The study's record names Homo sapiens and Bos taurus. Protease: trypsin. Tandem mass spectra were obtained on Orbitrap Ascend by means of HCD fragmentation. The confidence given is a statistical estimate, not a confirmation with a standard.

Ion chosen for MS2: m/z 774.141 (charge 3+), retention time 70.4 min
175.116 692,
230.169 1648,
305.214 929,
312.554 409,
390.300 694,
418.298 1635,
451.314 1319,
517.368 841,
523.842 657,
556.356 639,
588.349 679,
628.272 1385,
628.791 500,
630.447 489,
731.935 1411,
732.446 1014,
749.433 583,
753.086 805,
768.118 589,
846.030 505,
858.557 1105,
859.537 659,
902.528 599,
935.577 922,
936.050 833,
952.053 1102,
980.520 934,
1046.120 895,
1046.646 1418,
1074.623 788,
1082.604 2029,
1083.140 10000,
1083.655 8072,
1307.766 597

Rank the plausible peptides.
(tmtpro)-IVLLDSSLEYK(tmtpro)K(tmtpro)
Certainty: almost certain
Close rivals: none in contention

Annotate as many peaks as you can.
cleaved tag at 305.214, a1 at 390.300, b1 at 418.298, y1 at 451.314, b2 at 517.368, y3^2+ at 523.842, b3 at 630.447, y7^2+ at 731.935, b5 at 858.557, y10^2+ at 902.528, b11^2+ at 935.577, y11^2+ at 952.053

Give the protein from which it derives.
T-complex protein 1 subunit gamma (CCT3, P49368, Homo sapiens), residues 238 to 249; number of other genes with the same peptide: 1.